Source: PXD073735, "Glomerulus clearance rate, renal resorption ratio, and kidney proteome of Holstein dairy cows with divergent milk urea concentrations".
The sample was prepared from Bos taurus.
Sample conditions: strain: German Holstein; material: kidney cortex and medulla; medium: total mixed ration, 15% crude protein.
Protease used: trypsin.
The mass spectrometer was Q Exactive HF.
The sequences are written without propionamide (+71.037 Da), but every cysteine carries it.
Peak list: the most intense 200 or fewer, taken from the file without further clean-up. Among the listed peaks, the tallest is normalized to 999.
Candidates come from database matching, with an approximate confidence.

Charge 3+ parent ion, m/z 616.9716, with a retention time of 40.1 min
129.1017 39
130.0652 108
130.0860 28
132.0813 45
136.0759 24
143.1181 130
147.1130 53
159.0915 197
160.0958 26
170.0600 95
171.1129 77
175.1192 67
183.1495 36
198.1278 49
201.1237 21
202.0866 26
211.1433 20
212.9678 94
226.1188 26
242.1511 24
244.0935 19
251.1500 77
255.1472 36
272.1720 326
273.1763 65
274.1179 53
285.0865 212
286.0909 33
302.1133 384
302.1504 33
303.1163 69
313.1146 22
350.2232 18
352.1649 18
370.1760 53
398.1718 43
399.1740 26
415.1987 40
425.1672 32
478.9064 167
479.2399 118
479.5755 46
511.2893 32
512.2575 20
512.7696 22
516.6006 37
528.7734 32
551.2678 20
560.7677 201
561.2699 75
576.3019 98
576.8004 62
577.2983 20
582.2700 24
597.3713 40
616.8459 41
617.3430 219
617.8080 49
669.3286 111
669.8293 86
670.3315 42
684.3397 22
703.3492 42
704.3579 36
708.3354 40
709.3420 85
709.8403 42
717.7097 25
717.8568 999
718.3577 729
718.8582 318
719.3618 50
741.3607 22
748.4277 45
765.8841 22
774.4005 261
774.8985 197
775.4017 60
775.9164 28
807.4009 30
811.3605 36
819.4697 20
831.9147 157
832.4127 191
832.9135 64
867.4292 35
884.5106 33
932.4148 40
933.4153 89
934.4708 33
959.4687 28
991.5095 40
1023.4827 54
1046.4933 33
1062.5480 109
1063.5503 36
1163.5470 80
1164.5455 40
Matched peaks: 175.12 (y1) | 272.17 (y2) | 867.43 (y8) | 576.30 (y10^2) | 669.33 (y12^2) | 717.86 (y13^2) | 478.91 (y13^3) | 774.40 (y14^2) | 516.60 (y14^3) | 831.91 (y15^2) | 302.11 (b2) | 415.20 (b3) | 512.26 (b4) | 255.15 (y2-17) | 709.34 (y13-17^2) | 765.88 (y14-17^2) | 551.27 (b5-18) | 274.12 (a2) | 183.15 (int(LP-28)) | 211.14 (int(LP)) | 226.12 (int(PQ)) | 159.09 (imm(W)) | 160.10 (imm(W)+i) | 273.18 (y2+i) | 303.12 (b2+i) | 479.24 (y13^3+i) | 479.58 (y13^3+2i) | 576.80 (y10^2+i) | 577.30 (y10^2+2i) | 669.83 (y12^2+i) | 670.33 (y12^2+2i) | 709.84 (y13-17^2+i) | 718.36 (y13^2+i) | 718.86 (y13^2+2i) | 719.36 (y13^2+3i) | 774.90 (y14^2+i) | 775.40 (y14^2+2i) | 832.41 (y15^2+i) | 832.91 (y15^2+2i)
First choice: WDLPGEQRPSPQGEPR
Match confidence: 99%
Elemental formula: C80H121N25O26
Error: +0.8 ppm
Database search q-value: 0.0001
From protein: Nestin (NES, A0AAA9SDR8)
Location: 1485-1500
Neutral mass: 1847.893 Da